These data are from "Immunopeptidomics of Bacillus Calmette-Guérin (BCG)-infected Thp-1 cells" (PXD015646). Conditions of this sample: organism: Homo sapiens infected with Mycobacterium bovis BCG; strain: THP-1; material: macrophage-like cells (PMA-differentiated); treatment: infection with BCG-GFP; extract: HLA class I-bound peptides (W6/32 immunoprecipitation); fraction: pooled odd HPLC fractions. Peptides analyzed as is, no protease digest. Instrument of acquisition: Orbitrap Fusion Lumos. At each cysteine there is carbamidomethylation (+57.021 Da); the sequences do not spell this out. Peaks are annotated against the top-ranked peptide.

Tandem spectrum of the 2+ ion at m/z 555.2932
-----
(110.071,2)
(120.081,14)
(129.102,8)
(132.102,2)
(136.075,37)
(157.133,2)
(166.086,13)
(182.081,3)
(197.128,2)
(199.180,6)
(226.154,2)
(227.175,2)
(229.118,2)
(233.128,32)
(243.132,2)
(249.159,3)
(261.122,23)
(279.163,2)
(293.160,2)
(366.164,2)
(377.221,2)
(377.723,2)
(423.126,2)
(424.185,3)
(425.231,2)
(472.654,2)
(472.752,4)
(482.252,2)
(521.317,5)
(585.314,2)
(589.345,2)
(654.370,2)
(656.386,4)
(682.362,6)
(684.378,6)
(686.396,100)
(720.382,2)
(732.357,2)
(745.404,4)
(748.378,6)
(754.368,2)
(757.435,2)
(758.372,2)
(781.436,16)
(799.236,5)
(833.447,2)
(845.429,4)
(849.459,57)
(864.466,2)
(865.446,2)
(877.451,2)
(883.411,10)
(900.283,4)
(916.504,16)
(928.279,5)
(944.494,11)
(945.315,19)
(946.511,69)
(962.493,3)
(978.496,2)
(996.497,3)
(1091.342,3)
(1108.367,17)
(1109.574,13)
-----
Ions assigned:
166.086  y1
589.345  y5
686.396  y6
849.459  y7
425.231  y7^2+
946.511  y8
261.122  b2
424.185  b3
748.378  b6
845.429  b7
944.494  b8
472.752  b8^2+
233.128  a2
720.382  a6
916.504  a8
1109.574  precursor
197.128  PV internal
521.317  PRAPV internal
585.314  PYPRA internal
682.362  PYPRAP internal
120.081  imm. F
136.075  imm. Y
Sequences that fit:
1) YPYPRAPVF - 99%
Mods: none
Elemental formula: C56H76N12O12
Precursor error: +1.2 ppm
Protein match: Heterogeneous nuclear ribonucleoprotein U (HNRNPU, Q00839)
Order taken from the database: R5-A6